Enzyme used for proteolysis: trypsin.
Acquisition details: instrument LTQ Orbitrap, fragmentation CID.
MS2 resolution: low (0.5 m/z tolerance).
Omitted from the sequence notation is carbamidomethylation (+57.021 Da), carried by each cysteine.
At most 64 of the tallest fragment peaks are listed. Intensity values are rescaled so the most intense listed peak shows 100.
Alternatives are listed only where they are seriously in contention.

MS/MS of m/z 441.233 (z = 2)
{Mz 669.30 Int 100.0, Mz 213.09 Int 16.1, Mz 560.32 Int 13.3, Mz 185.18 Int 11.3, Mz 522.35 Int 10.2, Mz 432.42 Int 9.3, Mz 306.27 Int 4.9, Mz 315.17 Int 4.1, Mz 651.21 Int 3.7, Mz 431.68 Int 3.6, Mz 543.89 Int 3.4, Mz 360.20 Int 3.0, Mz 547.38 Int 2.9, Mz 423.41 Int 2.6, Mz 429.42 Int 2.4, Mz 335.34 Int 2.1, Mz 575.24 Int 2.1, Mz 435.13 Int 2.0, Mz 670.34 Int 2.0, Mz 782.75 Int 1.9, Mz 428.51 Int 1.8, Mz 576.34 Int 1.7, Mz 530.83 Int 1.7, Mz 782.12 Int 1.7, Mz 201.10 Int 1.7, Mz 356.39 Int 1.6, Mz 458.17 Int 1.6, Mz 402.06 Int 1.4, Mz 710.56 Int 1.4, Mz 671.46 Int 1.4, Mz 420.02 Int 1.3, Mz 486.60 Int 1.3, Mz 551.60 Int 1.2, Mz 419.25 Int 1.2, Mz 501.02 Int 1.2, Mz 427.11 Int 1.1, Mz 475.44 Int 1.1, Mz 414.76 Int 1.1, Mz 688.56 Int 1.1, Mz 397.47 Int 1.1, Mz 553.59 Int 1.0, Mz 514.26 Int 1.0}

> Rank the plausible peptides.
#1 VLFSEMR - good, 95%

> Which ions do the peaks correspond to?
669.30 is y5; 213.09 is b2; 185.18 is a2; 522.35 is y4; 432.42 is p-18(2+); 306.27 is y2; 651.21 is y5-18; 360.20 is b3; 429.42 is b4-18; 335.34 is y5(2+); 435.13 is y3; 670.34 is y5 13C

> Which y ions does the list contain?
y2, y3, y4 and y5.